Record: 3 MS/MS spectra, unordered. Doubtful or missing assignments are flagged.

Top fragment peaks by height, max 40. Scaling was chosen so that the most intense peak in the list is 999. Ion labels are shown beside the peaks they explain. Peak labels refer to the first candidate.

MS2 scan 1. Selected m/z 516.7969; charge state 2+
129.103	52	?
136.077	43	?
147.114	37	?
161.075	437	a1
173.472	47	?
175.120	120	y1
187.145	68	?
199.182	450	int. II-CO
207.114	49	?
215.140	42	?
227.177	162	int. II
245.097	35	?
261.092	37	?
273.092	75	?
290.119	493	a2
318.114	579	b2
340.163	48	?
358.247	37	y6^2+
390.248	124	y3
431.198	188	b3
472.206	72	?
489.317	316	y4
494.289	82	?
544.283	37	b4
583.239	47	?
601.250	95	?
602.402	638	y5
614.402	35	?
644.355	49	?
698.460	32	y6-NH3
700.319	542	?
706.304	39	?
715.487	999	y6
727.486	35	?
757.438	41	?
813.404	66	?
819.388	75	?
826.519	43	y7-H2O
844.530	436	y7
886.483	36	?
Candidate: (+57.02)-MEIIVSKR (likely); or M(+57.02)EIIVSKR (unlikely)
Precursor neutral mass: 1031.579 Da

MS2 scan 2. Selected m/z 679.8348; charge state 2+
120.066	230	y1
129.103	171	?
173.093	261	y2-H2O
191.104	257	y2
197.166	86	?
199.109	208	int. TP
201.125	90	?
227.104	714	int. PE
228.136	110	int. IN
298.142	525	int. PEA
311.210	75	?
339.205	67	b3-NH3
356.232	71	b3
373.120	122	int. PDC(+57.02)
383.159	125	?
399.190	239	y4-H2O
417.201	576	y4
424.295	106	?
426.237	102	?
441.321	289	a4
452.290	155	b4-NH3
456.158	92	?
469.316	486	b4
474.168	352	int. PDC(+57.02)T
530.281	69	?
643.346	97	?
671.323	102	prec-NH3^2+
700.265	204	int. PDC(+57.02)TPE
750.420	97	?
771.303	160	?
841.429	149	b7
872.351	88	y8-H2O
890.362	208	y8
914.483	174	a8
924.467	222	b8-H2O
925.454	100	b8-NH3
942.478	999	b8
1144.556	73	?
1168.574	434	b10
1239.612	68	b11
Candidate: KINLPDC(+57.02)TPEAT (confident)
Modifications: carbamidomethylation on C7
Formula: C57H95N15O21S
Theoretical neutral mass: 1357.6548 Da
Precursor neutral mass: 1357.655 Da

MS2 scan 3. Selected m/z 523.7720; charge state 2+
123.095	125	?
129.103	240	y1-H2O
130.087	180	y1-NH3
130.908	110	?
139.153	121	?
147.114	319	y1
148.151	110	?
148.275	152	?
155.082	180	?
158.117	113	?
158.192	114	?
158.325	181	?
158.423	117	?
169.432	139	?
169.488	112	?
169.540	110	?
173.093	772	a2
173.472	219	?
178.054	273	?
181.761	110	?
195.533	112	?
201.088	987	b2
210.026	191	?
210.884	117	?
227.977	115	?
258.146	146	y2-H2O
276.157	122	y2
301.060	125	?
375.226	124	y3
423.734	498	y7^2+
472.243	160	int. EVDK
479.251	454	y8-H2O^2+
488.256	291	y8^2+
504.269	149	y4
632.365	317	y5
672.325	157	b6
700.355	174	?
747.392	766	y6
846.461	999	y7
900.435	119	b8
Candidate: AEVDKEVEK (confident)
Modifications: none
Formula: C44H75N11O18
Theoretical neutral mass: 1045.5292 Da
Precursor neutral mass: 1045.529 Da

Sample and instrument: The sample comes from Candidatus Kuenenia stuttgartensis. Cell extract of the anammox bacterium Kuenenia stuttgartiensis strain CSTR1 was separated by size exclusion chromatography into 0.5 mL fractions. Each fraction and the crude extract were analysed by shotgun proteomics to map protein elution profiles. French press lysis, SEC (Superdex 200, 100 mM ammonium bicarbonate), GAPDH internal standard, DTT/IAA, trypsin digestion, C18 desalting, nano-LC-MS/MS on Orbitrap Fusion, 60 min gradient. The digesting enzyme was trypsin. Note that the data were acquired on Orbitrap Fusion with HCD fragmentation.